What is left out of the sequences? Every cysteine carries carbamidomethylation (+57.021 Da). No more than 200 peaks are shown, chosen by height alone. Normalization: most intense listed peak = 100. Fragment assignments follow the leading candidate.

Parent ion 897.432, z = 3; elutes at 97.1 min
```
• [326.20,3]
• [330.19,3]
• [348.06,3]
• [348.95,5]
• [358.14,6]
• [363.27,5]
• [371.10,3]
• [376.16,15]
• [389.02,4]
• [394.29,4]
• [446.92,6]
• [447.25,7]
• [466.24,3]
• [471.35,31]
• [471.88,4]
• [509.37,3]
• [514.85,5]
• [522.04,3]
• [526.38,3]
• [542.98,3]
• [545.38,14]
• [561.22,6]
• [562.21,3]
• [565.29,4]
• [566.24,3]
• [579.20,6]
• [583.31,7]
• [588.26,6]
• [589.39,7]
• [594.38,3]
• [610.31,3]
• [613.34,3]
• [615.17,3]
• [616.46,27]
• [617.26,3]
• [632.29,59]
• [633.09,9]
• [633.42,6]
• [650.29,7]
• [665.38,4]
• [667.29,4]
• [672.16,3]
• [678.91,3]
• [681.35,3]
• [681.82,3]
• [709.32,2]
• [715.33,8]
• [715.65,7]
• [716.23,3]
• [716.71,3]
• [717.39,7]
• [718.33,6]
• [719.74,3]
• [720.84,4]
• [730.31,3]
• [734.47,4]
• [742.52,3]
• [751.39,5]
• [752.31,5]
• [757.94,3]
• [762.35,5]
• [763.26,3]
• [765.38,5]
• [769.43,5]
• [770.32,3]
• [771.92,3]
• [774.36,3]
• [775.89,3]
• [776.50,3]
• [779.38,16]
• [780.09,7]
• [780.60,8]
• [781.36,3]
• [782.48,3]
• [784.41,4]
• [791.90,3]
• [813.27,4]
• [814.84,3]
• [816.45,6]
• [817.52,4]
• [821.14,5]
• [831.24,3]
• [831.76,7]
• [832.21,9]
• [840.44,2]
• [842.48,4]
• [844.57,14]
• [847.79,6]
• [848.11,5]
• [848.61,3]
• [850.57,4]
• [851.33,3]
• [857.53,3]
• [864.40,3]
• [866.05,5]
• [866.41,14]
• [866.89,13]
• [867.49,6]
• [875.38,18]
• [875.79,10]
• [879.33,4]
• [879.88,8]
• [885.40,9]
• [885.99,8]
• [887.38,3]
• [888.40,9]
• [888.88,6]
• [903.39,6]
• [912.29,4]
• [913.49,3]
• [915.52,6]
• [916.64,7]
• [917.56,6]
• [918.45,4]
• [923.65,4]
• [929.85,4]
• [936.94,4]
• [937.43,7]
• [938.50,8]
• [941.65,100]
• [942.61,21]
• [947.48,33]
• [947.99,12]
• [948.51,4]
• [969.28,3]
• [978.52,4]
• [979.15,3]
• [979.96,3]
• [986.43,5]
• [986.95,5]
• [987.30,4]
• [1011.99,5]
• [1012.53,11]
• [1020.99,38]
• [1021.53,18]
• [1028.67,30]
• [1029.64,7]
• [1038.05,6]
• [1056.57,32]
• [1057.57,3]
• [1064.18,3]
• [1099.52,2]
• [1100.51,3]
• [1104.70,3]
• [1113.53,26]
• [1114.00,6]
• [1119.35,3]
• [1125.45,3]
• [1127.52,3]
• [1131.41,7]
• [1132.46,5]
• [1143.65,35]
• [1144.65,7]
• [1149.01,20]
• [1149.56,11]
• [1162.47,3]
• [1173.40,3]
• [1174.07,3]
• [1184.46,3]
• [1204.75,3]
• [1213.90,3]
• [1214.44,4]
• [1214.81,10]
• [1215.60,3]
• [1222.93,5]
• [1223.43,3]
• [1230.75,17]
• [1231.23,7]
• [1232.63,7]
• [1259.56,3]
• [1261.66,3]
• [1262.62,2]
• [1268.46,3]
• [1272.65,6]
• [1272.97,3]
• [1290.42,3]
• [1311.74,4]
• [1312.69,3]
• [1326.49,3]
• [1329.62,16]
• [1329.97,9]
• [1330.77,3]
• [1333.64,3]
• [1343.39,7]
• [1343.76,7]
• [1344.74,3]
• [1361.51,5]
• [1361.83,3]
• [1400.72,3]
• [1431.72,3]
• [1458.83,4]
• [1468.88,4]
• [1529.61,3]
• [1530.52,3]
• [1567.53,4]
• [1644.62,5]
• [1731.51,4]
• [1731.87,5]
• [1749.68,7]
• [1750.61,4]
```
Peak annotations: 545.38 y5 | 616.46 y6 +A | 844.57 y8 +EV | 941.65 y9 +P | 471.35 y9^2+ | 1028.67 y10 +S | 1143.65 y11 +D | 1329.62 y13 +GE | 1458.83 y14 +E | 947.48 y18^2+ | 1020.99 y19^2+ +F | 1056.57 y20^2+ +A | 1113.53 y21^2+ +N | 1149.01 y22^2+ +A | 1230.75 y23^2+ +Y | 394.29 b3 +ETY | 579.20 b5 +AN | 650.29 b6 +A | 1232.63 b11 | 832.21 b15^2+ | 1749.68 b16 +S | 875.38 b16^2+ | 938.50 y18-H2O^2+ | 376.16 b3-H2O | 866.41 b16-H2O^2+ | 632.29 y18^3+ or b6-H2O | 779.38 b7-H2O or y15^2+ | 942.61 y9 isotope | 1029.64 y10 isotope | 1144.65 y11 isotope | 1750.61 b16 isotope
Best match: ETYANAFAQHVEGEDSPEVASLVVK
Confidence in the match: confident, 99%
Not ruled out: none close
Bond coverage: 14 of 24
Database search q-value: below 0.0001
Protein match: Acetyl-CoA carboxylase (AB1Y20_014521, A0AB34IBJ9)
Protein positions: 880-904
Precursor neutral mass: 2689.274 Da
Residues whose order the peaks leave open: E1-T2, A8-V11, G13-E14, E18-V19, S21-K25

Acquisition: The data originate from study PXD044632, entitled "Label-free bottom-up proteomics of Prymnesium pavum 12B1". Sample from Prymnesium parvum. Recorded for this sample: strain: 12B1; material: lyophilized cell pellet; extract: tryptic peptides (urea/SDS lysate). Enzyme used for proteolysis: trypsin. The instrument in this experiment was Orbitrap Fusion; ions were fragmented by CID. MS2 resolution: low (0.5 m/z tolerance).